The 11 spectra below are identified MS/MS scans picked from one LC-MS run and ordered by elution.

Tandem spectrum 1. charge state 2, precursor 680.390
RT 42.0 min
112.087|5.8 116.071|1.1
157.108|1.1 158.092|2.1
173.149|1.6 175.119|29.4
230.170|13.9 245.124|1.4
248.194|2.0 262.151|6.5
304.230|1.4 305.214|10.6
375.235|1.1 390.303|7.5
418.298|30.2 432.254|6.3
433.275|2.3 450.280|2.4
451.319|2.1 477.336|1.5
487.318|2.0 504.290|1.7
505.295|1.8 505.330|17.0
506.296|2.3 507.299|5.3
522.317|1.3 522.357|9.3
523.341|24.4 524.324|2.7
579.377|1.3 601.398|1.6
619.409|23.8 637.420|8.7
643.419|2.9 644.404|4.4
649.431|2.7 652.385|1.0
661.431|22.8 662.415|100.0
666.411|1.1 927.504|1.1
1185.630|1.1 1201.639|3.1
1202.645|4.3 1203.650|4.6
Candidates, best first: {"[TMTpro]-QSSSSGAK[TMTpro]": 0.90}
Theoretical neutral mass: 1358.7651 Da; Protein match: Junctophilin-2 (JPH2, Q9BR39); Species: Homo sapiens; Measured neutral mass: 1358.765 Da; Order not shown by the fragments: none
Peak identities: {"505.330": "y_2-NH3", "305.214": "whole tag", "522.357": "y_2", "433.275": "b_1", "451.319": "y_1", "579.377": "y_3", "927.504": "y_7", "666.411": "y_4"}

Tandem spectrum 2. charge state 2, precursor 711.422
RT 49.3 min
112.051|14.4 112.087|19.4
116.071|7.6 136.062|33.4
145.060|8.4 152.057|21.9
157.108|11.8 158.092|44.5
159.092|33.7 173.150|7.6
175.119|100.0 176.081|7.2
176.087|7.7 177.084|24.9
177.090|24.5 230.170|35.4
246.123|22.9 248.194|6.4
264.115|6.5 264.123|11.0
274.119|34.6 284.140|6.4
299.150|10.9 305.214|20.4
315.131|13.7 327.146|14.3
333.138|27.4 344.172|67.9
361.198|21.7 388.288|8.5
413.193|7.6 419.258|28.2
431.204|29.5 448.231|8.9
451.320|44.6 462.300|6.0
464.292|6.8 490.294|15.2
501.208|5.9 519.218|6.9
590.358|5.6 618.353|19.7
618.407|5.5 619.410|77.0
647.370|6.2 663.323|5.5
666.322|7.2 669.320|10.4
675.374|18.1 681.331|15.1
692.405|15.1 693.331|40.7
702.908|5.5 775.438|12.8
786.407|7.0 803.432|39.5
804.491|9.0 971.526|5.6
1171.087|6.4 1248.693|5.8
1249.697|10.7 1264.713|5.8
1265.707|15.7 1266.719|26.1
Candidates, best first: {"[TMTpro]-NAQGQPAK[TMTpro]": 0.98}
Theoretical neutral mass: 1420.8284 Da; Protein match: Chromodomain-helicase-DNA-binding protein 8 (CHD8, Q9HCK8); Species: Homo sapiens; Measured neutral mass: 1420.829 Da; Order not shown by the fragments: P6-A7
Peak identities: {"619.410": "y_3", "451.320": "y_1", "803.432": "b_5", "419.258": "b_1", "305.214": "whole tag", "618.353": "b_3", "675.374": "b_4", "490.294": "b_2", "775.438": "a_5", "804.491": "y_5", "786.407": "b_5-NH3", "462.300": "a_2", "590.358": "a_3", "971.526": "b_7", "702.908": "prec-NH3^2+"}

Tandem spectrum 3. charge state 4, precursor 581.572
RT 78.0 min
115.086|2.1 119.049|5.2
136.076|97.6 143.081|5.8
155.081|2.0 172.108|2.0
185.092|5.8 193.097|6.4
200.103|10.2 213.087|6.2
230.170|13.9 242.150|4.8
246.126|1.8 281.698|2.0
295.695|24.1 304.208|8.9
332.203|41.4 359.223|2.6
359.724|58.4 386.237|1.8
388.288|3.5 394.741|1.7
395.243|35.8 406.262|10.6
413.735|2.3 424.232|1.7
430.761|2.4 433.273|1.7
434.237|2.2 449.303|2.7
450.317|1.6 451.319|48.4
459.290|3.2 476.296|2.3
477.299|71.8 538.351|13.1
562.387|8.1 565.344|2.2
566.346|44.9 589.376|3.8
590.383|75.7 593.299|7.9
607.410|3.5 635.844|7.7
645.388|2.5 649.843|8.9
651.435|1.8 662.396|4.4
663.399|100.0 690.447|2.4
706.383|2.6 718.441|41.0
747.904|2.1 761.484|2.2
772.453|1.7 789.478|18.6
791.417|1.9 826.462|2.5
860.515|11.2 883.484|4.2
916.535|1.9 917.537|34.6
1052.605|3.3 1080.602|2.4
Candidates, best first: {"[TMTpro]-QASHRDEGILTC[Carbamidomethyl]ISK[TMTpro]": 0.90}
Theoretical neutral mass: 2322.2611 Da; Protein match: Titin (TTN, Q8WZ42); Species: Homo sapiens; Measured neutral mass: 2322.259 Da; Order not shown by the fragments: A2-G8, T11-C12
Peak identities: {"451.319": "y_1", "538.351": "y_2", "649.843": "b_9^2+", "593.299": "b_8^2+", "706.383": "b_10^2+", "434.237": "b_5-NH3^2+", "747.904": "b_11-H2O^2+", "651.435": "y_3", "433.273": "b_1"}
Another precursor seems to contribute: [TMTpro]-TAIQAAGYPDK[TMTpro] [z=3] - b_2 477.299, y_2 566.346, b_3 590.383, y_3 663.399, b_4 718.441, b_5 789.478, y_4 826.462, b_6 860.515, y_5 883.484, b_7 917.537, b_8 1080.602

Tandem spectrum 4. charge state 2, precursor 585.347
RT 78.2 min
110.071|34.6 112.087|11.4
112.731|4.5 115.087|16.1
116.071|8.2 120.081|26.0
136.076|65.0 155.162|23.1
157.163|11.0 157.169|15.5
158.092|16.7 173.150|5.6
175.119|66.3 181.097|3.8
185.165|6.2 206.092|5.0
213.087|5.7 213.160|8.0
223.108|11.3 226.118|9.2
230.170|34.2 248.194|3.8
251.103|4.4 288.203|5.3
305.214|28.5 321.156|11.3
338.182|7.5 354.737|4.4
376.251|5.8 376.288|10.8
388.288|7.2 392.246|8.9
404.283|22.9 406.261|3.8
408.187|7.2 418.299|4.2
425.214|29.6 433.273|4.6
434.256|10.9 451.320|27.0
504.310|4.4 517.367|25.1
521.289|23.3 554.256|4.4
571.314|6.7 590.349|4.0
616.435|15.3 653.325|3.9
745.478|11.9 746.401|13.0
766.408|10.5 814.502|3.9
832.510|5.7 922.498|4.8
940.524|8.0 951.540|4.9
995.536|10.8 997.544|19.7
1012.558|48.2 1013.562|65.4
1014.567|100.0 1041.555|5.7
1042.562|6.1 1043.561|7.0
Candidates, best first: {"[TMTpro]-VLVESYR": 0.99}
Theoretical neutral mass: 1168.6777 Da; Protein match: Nucleoredoxin (NXN, Q6DKJ4); Species: Homo sapiens; Measured neutral mass: 1168.679 Da; Order not shown by the fragments: none
Peak identities: {"175.119": "y_1", "136.076": "immonium Y", "425.214": "y_3", "305.214": "whole tag", "517.367": "b_2", "404.283": "b_1", "158.092": "y_1-NH3", "616.435": "b_3", "745.478": "b_4", "112.087": "immonium R-NH3", "321.156": "y_2-NH3", "376.288": "a_1", "766.408": "y_6", "338.182": "y_2", "408.187": "y_3-NH3", "832.510": "b_5", "554.256": "y_4", "653.325": "y_5", "814.502": "b_5-H2O"}

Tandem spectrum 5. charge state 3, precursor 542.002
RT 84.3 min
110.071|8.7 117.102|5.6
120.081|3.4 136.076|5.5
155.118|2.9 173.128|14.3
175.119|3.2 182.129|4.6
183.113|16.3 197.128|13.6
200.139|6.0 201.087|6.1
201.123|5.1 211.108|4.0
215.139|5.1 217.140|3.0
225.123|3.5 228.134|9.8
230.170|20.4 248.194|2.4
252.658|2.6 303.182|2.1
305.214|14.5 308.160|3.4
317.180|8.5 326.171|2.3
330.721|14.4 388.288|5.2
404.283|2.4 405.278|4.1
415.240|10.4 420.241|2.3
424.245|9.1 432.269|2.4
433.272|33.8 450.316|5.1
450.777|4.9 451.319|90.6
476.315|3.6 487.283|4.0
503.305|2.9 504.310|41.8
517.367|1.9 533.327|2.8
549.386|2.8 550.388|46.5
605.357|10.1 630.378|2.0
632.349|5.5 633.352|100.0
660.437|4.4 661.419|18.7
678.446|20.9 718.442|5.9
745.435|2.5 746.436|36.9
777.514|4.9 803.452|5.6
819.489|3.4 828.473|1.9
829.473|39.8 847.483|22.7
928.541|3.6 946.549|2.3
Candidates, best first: {"[TMTpro]-QAELTVQVK[TMTpro]": 0.99}
Theoretical neutral mass: 1622.9853 Da; Protein match: Poliovirus receptor (PVR, P15151); Species: Homo sapiens; Measured neutral mass: 1622.984 Da; Order not shown by the fragments: none
Peak identities: {"633.352": "b_3", "451.319": "y_1", "550.388": "y_2", "504.310": "b_2", "829.473": "b_5-H2O", "746.436": "b_4", "433.272": "b_1", "847.483": "b_5", "678.446": "y_3", "661.419": "y_3-NH3", "183.113": "internal TV-H2O", "305.214": "whole tag", "173.128": "internal TV-CO", "197.128": "internal LT-H2O", "605.357": "a_3", "228.134": "internal VQ", "201.087": "internal AE", "200.139": "internal VQ-CO", "718.442": "a_4", "201.123": "internal TV", "215.139": "internal LT", "777.514": "y_4", "660.437": "y_3-H2O", "405.278": "a_1", "487.283": "b_2-NH3", "928.541": "b_6-H2O", "476.315": "a_2", "819.489": "a_5", "946.549": "b_6"}

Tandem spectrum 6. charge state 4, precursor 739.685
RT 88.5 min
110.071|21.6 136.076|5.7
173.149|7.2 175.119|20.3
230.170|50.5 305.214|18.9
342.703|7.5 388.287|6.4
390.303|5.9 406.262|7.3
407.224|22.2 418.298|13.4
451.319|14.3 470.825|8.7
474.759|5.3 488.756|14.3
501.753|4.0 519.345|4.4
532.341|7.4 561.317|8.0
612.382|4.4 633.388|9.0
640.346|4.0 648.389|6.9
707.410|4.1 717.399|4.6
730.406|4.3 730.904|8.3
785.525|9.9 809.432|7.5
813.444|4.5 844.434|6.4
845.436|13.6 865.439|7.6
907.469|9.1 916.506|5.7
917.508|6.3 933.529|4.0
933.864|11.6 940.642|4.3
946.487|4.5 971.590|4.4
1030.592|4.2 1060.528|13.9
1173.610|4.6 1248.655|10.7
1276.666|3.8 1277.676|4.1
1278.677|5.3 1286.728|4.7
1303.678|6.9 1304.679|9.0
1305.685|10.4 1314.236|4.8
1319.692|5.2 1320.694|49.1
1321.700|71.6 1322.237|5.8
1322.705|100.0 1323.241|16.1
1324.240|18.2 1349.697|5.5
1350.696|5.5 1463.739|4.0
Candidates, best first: {"[TMTpro]-TLESGDK[TMTpro]YDVIADGK[TMTpro]K[TMTpro]": 0.90}
Theoretical neutral mass: 2954.7071 Da; Protein match: Titin (TTN, Q8WZ42); Species: Homo sapiens; Measured neutral mass: 2954.711 Da; Order not shown by the fragments: S4-D6, K7-D9, V10-D13, G14-K15
Peak identities: {"305.214": "whole tag", "451.319": "y_1", "907.469": "b_6", "470.825": "y_3^2+", "809.432": "b_9^2+", "406.262": "b_1", "648.389": "b_3", "136.076": "immonium Y", "519.345": "b_2", "940.642": "y_3"}
Another precursor seems to contribute: [TMTpro]-LNTPGELC[Carbamidomethyl]IR [z=2] - y_1 175.119, b_2 532.341, y_4 561.317, b_3 633.388, y_7 844.434, b_6 916.506

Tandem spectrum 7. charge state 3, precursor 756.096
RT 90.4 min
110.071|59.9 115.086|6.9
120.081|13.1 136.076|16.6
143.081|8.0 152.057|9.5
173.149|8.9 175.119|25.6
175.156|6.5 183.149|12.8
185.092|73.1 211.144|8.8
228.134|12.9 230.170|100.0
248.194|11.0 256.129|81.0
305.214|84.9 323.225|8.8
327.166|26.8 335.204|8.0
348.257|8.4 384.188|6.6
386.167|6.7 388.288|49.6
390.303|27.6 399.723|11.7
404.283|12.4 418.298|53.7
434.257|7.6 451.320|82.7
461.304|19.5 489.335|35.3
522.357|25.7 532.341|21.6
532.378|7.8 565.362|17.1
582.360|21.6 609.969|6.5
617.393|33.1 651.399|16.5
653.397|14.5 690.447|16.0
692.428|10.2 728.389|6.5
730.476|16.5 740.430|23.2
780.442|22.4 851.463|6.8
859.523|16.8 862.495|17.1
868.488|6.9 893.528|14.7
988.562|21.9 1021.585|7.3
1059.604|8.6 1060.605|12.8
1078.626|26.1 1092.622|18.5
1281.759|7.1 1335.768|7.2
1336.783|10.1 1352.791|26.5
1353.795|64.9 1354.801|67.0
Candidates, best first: {"[Acetyl]-AAAAGDGTVK[TMTpro]PLQSAMK[TMTpro]": 0.99}
Theoretical neutral mass: 2265.2648 Da; Protein match: VPS9 domain-containing protein 1 (VPS9D1, Q9Y2B5); Species: Homo sapiens; Measured neutral mass: 2265.266 Da; Order not shown by the fragments: A1-A2, D6-K10, P11-L12
Peak identities: {"305.214": "whole tag", "451.320": "y_1", "256.129": "b_3", "185.092": "b_2", "327.166": "b_4", "1078.626": "y_7", "740.430": "y_4", "582.360": "y_2", "690.447": "internal GTVK[TMTpro]", "653.397": "y_3", "228.134": "a_3", "1060.605": "y_7-H2O", "868.488": "y_5", "851.463": "y_5-NH3", "384.188": "b_5"}
Another precursor seems to contribute: [TMTpro]-LAQLEEAK[TMTpro] [z=2] - b_2 489.335, y_2 522.357, b_3 617.393, y_3 651.399, b_4 730.476, y_4 780.442, b_5 859.523, y_5 893.528, b_6 988.562, y_6 1021.585, b_7 1059.604, y_7 1092.622

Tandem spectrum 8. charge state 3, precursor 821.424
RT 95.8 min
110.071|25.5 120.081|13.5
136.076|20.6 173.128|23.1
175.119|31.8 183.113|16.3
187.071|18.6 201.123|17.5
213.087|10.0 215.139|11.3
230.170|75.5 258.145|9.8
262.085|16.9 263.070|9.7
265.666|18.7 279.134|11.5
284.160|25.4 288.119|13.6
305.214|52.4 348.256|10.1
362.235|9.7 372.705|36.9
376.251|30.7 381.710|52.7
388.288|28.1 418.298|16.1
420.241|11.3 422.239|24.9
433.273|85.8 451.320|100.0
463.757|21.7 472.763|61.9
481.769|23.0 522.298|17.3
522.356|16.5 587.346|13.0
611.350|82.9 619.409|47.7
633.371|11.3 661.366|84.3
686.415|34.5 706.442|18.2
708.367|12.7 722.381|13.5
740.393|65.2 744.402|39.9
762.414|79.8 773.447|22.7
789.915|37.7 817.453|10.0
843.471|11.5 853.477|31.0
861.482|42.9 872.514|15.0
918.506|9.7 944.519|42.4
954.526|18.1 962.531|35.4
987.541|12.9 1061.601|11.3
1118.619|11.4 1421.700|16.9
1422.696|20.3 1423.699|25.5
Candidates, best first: {"[TMTpro]-AGPMTVTVGETC[Carbamidomethyl]TLEC[Carbamidomethyl]K[TMTpro]": 0.99}
Theoretical neutral mass: 2461.2512 Da; Protein match: Titin (TTN, Q8WZ42); Species: Homo sapiens; Measured neutral mass: 2461.250 Da; Order not shown by the fragments: P3-M4, E10-C12
Peak identities: {"451.320": "y_1", "433.273": "b_2", "661.366": "b_4", "611.350": "y_2", "762.414": "b_5", "740.393": "y_3", "305.214": "whole tag", "861.482": "b_6", "944.519": "b_7-H2O", "744.402": "b_5-H2O", "962.531": "b_7", "853.477": "y_4", "376.251": "b_1", "173.128": "internal TV-CO", "187.071": "internal GE", "954.526": "y_5", "201.123": "internal TV", "262.085": "internal TC[Carbamidomethyl]", "183.113": "internal TV-H2O", "288.119": "internal GET", "722.381": "y_3-H2O", "843.471": "b_6-H2O", "1118.619": "b_9", "215.139": "internal TL", "1061.601": "b_8", "633.371": "a_4", "348.256": "a_1", "258.145": "internal TVG"}

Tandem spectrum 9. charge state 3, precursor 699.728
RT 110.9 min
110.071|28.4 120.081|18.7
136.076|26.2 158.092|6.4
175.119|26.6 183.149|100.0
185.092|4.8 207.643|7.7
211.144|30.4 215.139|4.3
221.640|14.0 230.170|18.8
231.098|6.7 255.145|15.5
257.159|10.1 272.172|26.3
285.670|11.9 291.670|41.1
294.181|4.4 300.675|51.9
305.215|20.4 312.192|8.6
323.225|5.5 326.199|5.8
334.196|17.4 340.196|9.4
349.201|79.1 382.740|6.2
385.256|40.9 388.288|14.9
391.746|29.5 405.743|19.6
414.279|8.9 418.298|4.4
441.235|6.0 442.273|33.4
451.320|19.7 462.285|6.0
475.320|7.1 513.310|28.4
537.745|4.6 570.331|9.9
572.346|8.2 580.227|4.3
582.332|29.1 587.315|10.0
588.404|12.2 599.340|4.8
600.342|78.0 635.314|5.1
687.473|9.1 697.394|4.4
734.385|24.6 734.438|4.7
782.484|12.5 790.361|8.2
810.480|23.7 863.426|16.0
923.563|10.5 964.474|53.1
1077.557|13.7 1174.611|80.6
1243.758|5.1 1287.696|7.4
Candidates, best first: {"[TMTpro]-HASPILPITEFSDIPR": 0.99}
Theoretical neutral mass: 2096.1591 Da; Protein match: Lamina-associated polypeptide 2, isoforms beta/gamma (TMPO, P42167); Species: Homo sapiens; Measured neutral mass: 2096.162 Da; Order not shown by the fragments: S12-D13
Peak identities: {"183.149": "internal PI-CO", "1174.611": "y_10", "349.201": "b_4^2+", "600.342": "b_3", "964.474": "y_8", "300.675": "b_3^2+", "291.670": "b_3-H2O^2+", "385.256": "y_3", "442.273": "b_1", "211.144": "internal PI", "582.332": "b_3-H2O", "513.310": "b_2", "110.071": "immonium H", "175.119": "y_1", "272.172": "y_2", "734.385": "y_6", "810.480": "b_5", "305.215": "whole tag", "405.743": "b_5^2+", "120.081": "immonium F", "863.426": "y_7", "255.145": "y_2-NH3", "221.640": "b_1^2+", "1077.557": "y_9", "782.484": "a_5", "923.563": "b_6", "257.159": "b_2^2+", "587.315": "y_5", "340.196": "b_4-H2O^2+", "414.279": "a_1", "312.192": "internal PIT", "572.346": "a_3", "1287.696": "y_11", "231.098": "internal TE", "158.092": "y_1-NH3", "462.285": "b_6^2+", "441.235": "internal PITE", "185.092": "internal SP", "294.181": "internal PIT-H2O", "697.394": "b_4", "215.139": "internal IT"}

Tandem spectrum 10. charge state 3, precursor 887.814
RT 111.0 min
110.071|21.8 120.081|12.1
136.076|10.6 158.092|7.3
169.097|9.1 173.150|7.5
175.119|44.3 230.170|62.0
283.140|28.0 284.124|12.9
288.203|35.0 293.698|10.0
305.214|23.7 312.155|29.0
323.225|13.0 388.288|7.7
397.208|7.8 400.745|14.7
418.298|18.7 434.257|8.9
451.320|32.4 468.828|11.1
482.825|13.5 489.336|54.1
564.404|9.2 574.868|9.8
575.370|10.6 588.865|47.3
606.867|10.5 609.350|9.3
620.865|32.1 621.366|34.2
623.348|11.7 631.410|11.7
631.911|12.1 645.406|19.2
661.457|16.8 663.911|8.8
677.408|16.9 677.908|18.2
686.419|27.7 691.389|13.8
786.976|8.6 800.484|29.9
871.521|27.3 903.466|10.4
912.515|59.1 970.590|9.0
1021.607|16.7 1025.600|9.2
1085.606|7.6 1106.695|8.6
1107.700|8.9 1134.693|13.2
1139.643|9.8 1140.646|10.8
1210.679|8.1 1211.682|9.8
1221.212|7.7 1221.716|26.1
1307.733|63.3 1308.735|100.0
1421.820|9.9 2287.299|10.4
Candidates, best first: {"[TMTpro]-RIDLSNNQISELAPDAFQGLR": 0.90}
Theoretical neutral mass: 2660.4207 Da; Protein match: Slit homolog 2 protein (SLIT2, O94813); Species: Homo sapiens; Measured neutral mass: 2660.420 Da; Order not shown by the fragments: R1-Q8, I9-A13, P14-D15, A16-G19
Peak identities: {"175.119": "y_1", "288.203": "y_2", "305.214": "whole tag", "691.389": "y_6", "120.081": "immonium F", "623.348": "b_8^2+", "903.466": "y_8", "158.092": "y_1-NH3"}
Another precursor seems to contribute: [TMTpro]-GK[TMTpro]GLM[Oxidation]EIPANLPEGIVEIR [z=3] - y_6 686.419, y_8 912.515, y_9 1025.600, y_10 1139.643, y_11 1210.679, y_12 1307.733

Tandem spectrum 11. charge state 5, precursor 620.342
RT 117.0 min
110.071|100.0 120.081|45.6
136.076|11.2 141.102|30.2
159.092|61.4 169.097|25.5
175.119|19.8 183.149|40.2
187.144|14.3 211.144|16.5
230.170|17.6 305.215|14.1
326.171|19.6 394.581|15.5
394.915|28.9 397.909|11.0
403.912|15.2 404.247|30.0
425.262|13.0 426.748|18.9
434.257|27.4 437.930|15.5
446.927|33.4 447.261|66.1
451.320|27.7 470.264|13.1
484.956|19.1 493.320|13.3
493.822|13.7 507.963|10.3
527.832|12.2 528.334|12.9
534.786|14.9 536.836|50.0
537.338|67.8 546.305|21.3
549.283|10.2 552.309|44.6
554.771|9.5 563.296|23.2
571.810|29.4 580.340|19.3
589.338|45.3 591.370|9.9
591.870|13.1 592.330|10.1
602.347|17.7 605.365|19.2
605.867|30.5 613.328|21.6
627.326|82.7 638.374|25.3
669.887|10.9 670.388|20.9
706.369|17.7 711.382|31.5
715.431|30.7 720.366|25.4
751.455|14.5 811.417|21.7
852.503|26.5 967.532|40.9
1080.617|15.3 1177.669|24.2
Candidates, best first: {"[TMTpro]-EPAIHSEGQWVTLPAPLDTINVHLR": 0.99}
Theoretical neutral mass: 3096.6681 Da; Protein match: Lysosomal alpha-glucosidase (GAA, P10253); Species: Homo sapiens; Measured neutral mass: 3096.674 Da; Order not shown by the fragments: P2-A3, V11-A15, D18-T19, N21-V22, H23-L24
Peak identities: {"110.071": "immonium H", "627.326": "b_9^2+", "159.092": "immonium W", "589.338": "y_10^2+", "967.532": "y_8", "183.149": "internal LP-CO", "715.431": "b_4", "141.102": "internal PA-CO", "434.257": "b_1", "169.097": "internal PA", "720.366": "b_10^2+", "638.374": "y_5", "1177.669": "y_10", "563.296": "b_8^2+", "811.417": "b_12-H2O^2+", "175.119": "y_1", "326.171": "internal PLD", "426.748": "b_5^2+", "602.347": "b_3", "211.144": "internal LP", "1080.617": "y_9", "534.786": "b_7^2+", "751.455": "y_6", "305.215": "whole tag", "470.264": "b_6^2+", "425.262": "y_3"}

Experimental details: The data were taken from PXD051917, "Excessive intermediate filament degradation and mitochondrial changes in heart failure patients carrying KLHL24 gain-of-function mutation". The sample originates from Homo sapiens. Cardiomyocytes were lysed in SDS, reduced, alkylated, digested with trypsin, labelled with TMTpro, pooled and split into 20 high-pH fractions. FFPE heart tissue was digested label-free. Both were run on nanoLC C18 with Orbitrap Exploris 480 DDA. Proteolysis: trypsin. MS instrument: Orbitrap Exploris 480 | fragmentation: HCD.